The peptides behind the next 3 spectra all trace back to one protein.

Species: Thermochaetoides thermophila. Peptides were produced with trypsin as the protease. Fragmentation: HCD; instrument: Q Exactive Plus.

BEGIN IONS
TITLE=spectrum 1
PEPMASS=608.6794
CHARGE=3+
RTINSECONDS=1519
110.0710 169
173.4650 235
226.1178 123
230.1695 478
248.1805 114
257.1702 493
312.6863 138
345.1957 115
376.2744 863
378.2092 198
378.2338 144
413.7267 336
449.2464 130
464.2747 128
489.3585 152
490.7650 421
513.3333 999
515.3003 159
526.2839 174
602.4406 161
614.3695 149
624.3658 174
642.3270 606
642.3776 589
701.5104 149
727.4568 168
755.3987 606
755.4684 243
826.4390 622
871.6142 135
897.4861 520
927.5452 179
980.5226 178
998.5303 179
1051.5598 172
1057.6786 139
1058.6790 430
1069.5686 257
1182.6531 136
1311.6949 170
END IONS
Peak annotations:
y1 +K(tmt) 376.2744
y2 +H 513.3333
y2²⁺ 257.1702
y3 +E 642.3776
y4²⁺ +L 378.2338
y6 +TA 927.5452
y6²⁺ 464.2747
b4 642.3270
b7 +LAA 897.4861
b8 +T 998.5303
b9 +A 1069.5686
b10 +L 1182.6531
b11 +E 1311.6949
y3-H2O 624.3658
y3-H2O²⁺ 312.6863
b8-H2O 980.5226
b9-H2O 1051.5598
H immonium 110.0710
whole tag 230.1695
Peptide: (tmt)-PAEDLAATALEHK(tmt)
Assignment confidence: confident
Lower-ranked matches: -

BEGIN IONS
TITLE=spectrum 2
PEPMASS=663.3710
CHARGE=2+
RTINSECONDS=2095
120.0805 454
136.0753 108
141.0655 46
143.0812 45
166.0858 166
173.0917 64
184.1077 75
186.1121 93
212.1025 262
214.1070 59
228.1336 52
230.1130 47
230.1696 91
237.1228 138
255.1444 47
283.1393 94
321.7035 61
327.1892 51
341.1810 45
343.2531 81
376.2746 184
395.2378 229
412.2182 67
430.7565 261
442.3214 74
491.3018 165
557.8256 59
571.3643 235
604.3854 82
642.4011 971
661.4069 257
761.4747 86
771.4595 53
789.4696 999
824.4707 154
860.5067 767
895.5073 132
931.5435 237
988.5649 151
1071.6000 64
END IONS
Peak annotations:
y1 +F 166.0858
y2 +A 237.1228
b1 +(tmt)-I 343.2531
b2 +V 442.3214
b3 +E 571.3643
b4 +A 642.4011
b5 +F 789.4696
b6 +A 860.5067
b7 +A 931.5435
b8 +G 988.5649
b5-H2O 771.4595
b9-H2O 1071.6000
a5 761.4747
int AA 143.0812
int TA 173.0917
int AGT-H2O 212.1025
int AGT 230.1130
F immonium 120.0805
whole tag 230.1696
Peptide: (tmt)-IVEAFAAGTAF
Assignment confidence: fairly confident
Lower-ranked matches: -

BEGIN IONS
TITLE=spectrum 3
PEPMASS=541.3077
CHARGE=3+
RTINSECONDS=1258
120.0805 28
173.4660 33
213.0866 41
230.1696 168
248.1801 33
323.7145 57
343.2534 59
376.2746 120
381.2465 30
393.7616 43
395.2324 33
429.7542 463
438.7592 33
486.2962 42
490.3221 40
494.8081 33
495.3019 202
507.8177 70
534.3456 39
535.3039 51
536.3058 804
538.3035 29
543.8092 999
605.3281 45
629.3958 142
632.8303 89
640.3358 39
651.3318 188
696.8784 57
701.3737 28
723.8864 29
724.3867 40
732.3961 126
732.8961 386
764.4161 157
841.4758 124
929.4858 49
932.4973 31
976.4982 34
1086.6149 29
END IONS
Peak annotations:
y1 +K(tmt) 376.2746
y2 +C(cam) 536.3058
y3 +N(deam) 651.3318
y4 +L 764.4161
y6 +PD 976.4982
y8²⁺ +FR 640.3358
b1 +(tmt)-L 343.2534
b2 +F 490.3221
b3²⁺ +R 323.7145
b5²⁺ +PD 429.7542
b6²⁺ +L 486.2962
b7 +N(deam) 1086.6149
b7²⁺ 543.8092
b3-NH3 629.3958
b5-NH3 841.4758
p-H2O³⁺ 535.3039
int PD 213.0866
F immonium 120.0805
whole tag 230.1696
Peptide: (tmt)-LFRPDLN(deam)C(cam)K(tmt)
Assignment confidence: confident
Lower-ranked matches: -

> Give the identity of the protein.
Branched-chain-amino-acid aminotransferase (CTHT_0062930, G0SE93, Chaetomium thermophilum).

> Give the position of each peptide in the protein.
PAEDLAATALEHK (7-19), LFRPDLNCK (131-139), IVEAFAAGTAF (350-360).

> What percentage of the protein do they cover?
The covered part amounts to 33 of 415 residues (8%).